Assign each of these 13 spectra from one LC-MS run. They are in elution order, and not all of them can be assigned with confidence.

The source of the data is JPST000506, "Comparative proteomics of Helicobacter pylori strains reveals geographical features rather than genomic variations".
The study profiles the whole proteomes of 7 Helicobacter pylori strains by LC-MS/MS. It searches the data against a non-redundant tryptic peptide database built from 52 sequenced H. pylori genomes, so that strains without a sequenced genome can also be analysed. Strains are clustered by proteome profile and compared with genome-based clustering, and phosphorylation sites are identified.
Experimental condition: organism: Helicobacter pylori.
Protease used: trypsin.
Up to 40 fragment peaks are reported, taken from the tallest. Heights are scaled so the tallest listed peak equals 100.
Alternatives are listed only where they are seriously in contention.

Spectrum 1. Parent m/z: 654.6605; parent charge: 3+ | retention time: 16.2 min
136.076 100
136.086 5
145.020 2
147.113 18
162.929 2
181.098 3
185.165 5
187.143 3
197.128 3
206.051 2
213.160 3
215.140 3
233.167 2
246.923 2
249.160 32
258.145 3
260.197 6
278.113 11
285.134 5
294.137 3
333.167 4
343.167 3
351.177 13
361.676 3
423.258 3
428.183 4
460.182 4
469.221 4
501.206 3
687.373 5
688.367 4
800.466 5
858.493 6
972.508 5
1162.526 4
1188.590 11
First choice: IYNVHFTDN[+0.9840]GLTYYIK (confidence 0.85); else something unlisted (confidence 0.15)
Monoisotopic mass: 1960.9571 Da; Backbone bonds with an ion: 7 of 15; Order not fixed by the main ion series: I1-F6, T7-D8, N9-G10, T12-Y13
Assigned peaks: 147.113 y1, 260.197 y2, 423.258 y3, 687.373 y5, 800.466 y6, 972.508 y8, 1188.590 y10, 1162.526 b10, 249.160 a2, 187.143 int. LT-CO, 197.128 int. LT-H2O, 215.140 int. LT, 278.113 int. YN, 285.134 int. HF, 351.177 int. NVH, 428.183 int. TYY, 136.076 Imm-Y

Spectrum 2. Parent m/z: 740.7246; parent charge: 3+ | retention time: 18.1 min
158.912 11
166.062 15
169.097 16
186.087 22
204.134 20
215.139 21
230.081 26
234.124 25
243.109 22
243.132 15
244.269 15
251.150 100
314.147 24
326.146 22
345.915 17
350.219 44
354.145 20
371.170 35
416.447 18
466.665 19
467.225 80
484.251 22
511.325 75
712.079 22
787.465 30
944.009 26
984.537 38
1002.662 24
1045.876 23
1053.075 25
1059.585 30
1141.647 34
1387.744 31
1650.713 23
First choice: [+57.0215]-AGGAGIPAYYTPTGVGTLIAQGK (confidence 0.40); else something unlisted (confidence 0.60)
Assigned peaks: 204.134 y2, 787.465 y8, 1141.647 y12, 186.087 b2, 243.109 b3, 314.147 b4, 371.170 b5, 484.251 b6, 1387.744 y14-H2O

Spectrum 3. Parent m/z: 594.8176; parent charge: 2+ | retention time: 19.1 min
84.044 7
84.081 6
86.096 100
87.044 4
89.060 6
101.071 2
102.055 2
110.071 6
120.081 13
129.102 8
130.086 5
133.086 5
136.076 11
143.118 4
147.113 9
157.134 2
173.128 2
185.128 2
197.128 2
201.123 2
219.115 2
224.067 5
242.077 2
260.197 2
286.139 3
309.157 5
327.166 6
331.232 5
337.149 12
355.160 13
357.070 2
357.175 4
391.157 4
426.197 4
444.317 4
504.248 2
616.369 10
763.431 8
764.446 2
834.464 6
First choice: GN[-17.0265]SIAFGDIAIK (confidence 0.70); else something unlisted (confidence 0.30)
Assigned peaks: 147.113 y1, 260.197 y2, 331.232 y3, 444.317 y4, 616.369 y6, 763.431 y7, 834.464 y8, 242.077 b3, 355.160 b4, 426.197 b5, 129.102 y1-H2O, 130.086 y1-NH3, 224.067 b3-H2O, 337.149 b4-H2O, 327.166 a4, 157.134 int. IA-CO, 173.128 int. SI-CO, 185.128 int. IA, 201.123 int. SI, 286.139 int. GDI, 357.175 int. GDIA, 391.157 int. AFGD, 84.081 Imm-K-NH3, 86.096 Imm-L/I, 120.081 Imm-F

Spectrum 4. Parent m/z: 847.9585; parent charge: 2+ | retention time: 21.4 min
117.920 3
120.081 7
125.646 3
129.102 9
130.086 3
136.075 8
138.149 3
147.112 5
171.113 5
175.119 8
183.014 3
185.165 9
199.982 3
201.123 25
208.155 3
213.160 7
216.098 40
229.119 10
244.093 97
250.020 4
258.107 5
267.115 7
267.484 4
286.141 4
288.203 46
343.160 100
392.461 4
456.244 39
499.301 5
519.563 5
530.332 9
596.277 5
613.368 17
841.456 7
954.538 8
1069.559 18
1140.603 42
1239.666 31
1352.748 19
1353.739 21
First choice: [+57.0215]-GEVIVADINNPLDLR (confidence 0.70); else something unlisted (confidence 0.30)
Assigned peaks: 175.119 y1, 288.203 y2, 613.368 y5, 841.456 y7, 954.538 y8, 1069.559 y9, 1140.603 y10, 1239.666 y11, 1352.748 y12, 244.093 b2, 343.160 b3, 456.244 b4, 216.098 a2, 171.113 int. VA, 185.165 int. VI-CO, 201.123 int. EV-CO, 213.160 int. VI, 229.119 int. EV, 286.141 int. VAD

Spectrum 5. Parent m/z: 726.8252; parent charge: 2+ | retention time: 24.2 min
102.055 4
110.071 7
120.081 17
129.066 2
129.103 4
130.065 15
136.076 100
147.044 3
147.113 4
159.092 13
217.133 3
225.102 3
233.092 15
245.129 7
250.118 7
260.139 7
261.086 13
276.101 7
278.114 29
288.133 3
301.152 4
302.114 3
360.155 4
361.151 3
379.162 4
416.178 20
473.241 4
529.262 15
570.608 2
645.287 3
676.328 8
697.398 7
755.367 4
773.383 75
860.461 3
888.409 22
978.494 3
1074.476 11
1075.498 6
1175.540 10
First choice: YNTWDPFLDN[-17.0265]GK (confidence 0.70); else something unlisted (confidence 0.30)
Assigned peaks: 147.113 y1, 301.152 y3, 416.178 y4, 529.262 y5, 676.328 y6, 773.383 y7, 888.409 y8, 1175.540 y10, 278.114 b2, 379.162 b3, 129.103 y1-H2O, 755.367 y7-H2O, 261.086 b2-NH3, 361.151 b3-H2O, 250.118 a2, 217.133 int. PF-CO, 245.129 int. PF, 260.139 int. TW-CO, 288.133 int. TW, 302.114 int. WD, 360.155 int. DPF, 473.241 int. DPFL, 120.081 Imm-F, 136.076 Imm-Y, 159.092 Imm-W

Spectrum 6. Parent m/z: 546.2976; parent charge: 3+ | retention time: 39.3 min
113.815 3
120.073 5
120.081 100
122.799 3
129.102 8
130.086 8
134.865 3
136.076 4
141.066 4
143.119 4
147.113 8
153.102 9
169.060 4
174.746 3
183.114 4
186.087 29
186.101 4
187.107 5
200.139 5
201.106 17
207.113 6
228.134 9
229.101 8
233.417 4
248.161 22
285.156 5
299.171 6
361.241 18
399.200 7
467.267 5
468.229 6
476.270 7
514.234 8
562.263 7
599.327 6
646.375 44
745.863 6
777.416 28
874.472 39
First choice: GGIGQVTFPMVADITK selected as M+3 (confidence 0.99)
Monoisotopic mass: 1632.8545 Da; Backbone bonds with an ion: 9 of 15; From protein: Alkyl hydroperoxide reductase C (ahpC, P21762); Order not fixed by the main ion series: G1-I3, Q5-F8, V11-A12
Assigned peaks: 147.113 y1, 248.161 y2, 361.241 y3, 476.270 y4, 646.375 y6, 777.416 y7, 874.472 y8, 228.134 b3, 285.156 b4, 129.102 y1-H2O, 130.086 y1-NH3, 200.139 a3, 186.087 int. GQ, 201.106 int. PM-CO, 229.101 int. PM, 299.171 int. IGQ, 514.234 int. PMVAD, 120.081 Imm-F

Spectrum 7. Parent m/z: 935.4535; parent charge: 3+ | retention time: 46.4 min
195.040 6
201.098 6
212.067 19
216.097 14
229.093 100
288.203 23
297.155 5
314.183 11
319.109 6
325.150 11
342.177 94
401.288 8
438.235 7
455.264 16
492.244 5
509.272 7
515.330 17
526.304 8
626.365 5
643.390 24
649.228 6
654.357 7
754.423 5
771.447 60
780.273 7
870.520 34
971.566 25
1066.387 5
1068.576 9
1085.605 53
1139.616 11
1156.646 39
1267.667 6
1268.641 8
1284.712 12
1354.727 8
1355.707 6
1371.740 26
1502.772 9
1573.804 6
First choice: no reliable match

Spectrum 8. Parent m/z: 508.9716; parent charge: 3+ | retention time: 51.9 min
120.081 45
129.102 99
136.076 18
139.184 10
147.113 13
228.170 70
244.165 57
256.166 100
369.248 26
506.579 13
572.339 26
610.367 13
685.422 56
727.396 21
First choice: [+57.0215]-VVITQEILSQLPK (confidence 0.70); else something unlisted (confidence 0.30)
Assigned peaks: 147.113 y1, 244.165 y2, 572.339 y5, 685.422 y6, 256.166 b2, 369.248 b3, 727.396 b6, 129.102 a1, 228.170 a2

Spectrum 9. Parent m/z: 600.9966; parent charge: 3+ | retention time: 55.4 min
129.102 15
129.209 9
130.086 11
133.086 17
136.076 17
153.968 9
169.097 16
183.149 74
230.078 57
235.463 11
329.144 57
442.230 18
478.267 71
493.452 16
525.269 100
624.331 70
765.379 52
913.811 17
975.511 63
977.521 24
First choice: [+57.0215]-DGVLTVIAPLEGTPAYK (confidence 0.40); else something unlisted (confidence 0.60)
Assigned peaks: 478.267 y4, 765.379 y7, 975.511 y9, 230.078 b2, 329.144 b3, 442.230 b4, 129.102 y1-H2O, 130.086 y1-NH3, 525.269 b5-H2O, 624.331 b6-H2O, 169.097 int. AP, 136.076 Imm-Y

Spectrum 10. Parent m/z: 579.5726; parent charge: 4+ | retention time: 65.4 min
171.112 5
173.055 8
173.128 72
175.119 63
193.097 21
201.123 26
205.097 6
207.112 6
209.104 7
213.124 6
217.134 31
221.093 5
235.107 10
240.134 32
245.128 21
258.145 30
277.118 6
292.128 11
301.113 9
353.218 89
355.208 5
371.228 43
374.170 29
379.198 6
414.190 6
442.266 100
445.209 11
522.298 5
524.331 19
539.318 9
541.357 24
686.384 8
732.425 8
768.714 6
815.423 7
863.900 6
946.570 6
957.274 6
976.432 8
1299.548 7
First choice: [+57.0215]-ISLAPFEFGYAVTLAHPIRR (confidence 0.40); else something unlisted (confidence 0.60)
Assigned peaks: 175.119 y1, 541.357 y4, 171.112 b1, 258.145 b2, 371.228 b3, 442.266 b4, 539.318 b5, 686.384 b6, 815.423 b7, 524.331 y4-NH3, 732.425 y6-NH3, 240.134 b2-H2O, 353.218 b3-H2O, 173.128 int. SL-CO, 193.097 int. GY-CO, 201.123 int. SL, 205.097 int. FG, 207.112 int. YA-CO, 209.104 int. AH, 217.134 int. PF-CO, 221.093 int. GY, 235.107 int. YA, 245.128 int. PF, 277.118 int. FE, 292.128 int. GYA, 374.170 int. PFE, 445.209 int. APFE

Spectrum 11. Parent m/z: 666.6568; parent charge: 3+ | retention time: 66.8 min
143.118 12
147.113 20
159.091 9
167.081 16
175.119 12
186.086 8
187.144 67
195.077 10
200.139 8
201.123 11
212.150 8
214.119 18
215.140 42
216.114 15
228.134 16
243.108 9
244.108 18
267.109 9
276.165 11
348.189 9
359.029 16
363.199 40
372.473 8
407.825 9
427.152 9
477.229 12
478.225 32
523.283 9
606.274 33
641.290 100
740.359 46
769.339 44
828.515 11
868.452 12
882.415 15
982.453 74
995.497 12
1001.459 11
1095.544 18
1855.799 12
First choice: EMSALQEVNLLYEENSK selected as M+1 (confidence 0.90)
Monoisotopic mass: 1995.9459 Da; Backbone bonds with an ion: 7 of 16; Order not fixed by the main ion series: E1-N9, N15-S16
Assigned peaks: 147.113 y1, 348.189 y3, 477.229 y4, 606.274 y5, 769.339 y6, 882.415 y7, 995.497 y8

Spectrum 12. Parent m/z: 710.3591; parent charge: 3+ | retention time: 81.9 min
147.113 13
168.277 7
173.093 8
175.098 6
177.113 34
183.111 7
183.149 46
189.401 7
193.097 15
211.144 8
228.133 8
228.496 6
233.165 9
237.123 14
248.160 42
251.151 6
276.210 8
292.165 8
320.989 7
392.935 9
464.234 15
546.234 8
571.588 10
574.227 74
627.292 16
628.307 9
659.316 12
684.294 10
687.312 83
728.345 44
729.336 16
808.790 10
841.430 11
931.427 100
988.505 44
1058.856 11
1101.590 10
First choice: [+57.0215]-YSEHIPFPIFLTYTDTK (confidence 0.65); else YSEH[+57.0215]IPFPIFLTYTDTK (confidence 0.05); else something unlisted (confidence 0.30)
The doubt is over which residue is modified.
Assigned peaks for the first candidate: 147.113 y1, 248.160 y2, 464.234 y4, 627.292 y5, 728.345 y6, 841.430 y7, 988.505 y8, 1101.590 y9, 574.227 b4, 687.312 b5, 931.427 b7, 173.093 y3-H2O++, 193.097 a1, 546.234 a4, 659.316 a5, 183.149 int. IP-CO, 211.144 int. IP, 251.151 int. HI

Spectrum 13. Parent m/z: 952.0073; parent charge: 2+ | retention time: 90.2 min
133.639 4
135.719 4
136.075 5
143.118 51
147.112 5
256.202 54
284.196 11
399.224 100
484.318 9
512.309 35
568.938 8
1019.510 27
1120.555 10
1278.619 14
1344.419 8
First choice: [+57.0215]-LIDIISATPETVDSLMK (confidence 0.40); else something unlisted (confidence 0.60)
Assigned peaks: 147.112 y1, 1019.510 y9, 1120.555 y10, 1278.619 y12, 284.196 b2, 399.224 b3, 512.309 b4, 143.118 a1, 256.202 a2